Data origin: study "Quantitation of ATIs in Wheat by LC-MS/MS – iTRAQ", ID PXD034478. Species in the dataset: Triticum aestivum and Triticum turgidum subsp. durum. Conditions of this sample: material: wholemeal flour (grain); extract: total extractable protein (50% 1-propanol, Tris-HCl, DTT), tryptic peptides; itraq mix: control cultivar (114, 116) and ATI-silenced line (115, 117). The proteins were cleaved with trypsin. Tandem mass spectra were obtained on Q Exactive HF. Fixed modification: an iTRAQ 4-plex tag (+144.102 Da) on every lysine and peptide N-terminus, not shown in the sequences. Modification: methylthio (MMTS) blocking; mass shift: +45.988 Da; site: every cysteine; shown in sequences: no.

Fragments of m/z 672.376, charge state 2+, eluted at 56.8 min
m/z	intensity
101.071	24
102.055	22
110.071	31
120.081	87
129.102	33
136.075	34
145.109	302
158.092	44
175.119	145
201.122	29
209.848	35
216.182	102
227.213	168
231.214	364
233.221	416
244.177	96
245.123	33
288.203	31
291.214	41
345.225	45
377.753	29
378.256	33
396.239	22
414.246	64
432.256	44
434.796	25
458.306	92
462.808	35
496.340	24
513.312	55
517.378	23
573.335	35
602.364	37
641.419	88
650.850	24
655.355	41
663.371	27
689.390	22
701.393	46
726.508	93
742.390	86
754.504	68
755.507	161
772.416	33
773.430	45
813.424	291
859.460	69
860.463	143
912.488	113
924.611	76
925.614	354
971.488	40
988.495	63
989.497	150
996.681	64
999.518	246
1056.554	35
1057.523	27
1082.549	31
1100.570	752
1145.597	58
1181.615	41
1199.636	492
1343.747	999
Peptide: VTSVASFFVSR
Match probability: 99%
Modifications: only the fixed ones
Calculated monoisotopic mass: 1342.7367 Da
Cleavages seen: 7 of 10
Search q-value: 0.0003
Order taken from the database: F7-S10
Ion assignments:
175.119,y1+
655.355,y5+
742.390,y6+
813.424,y7+
912.488,y8+
999.518,y9+
1100.570,y10+
244.177,b1+
345.225,b2+
432.256,b3+
602.364,b5+
689.390,b6+
158.092,y1-NH3+
245.123,y2-NH3+
414.246,b3-H2O+
513.312,b4-H2O+
216.182,a1+
663.371,precursor-H2O++
1343.747,precursor+
120.081,imm. F
145.109,cleaved tag
Looks chimeric with: RLVAGLLGVESAQDAVIR, charge 3, m/z 671.06; its peaks: y2+ 288.203, y4+ 458.306, y5+ 573.335, b5+ 641.419, y6+ 701.393, b6+ 754.504, y8+ 859.460, b8+ 924.611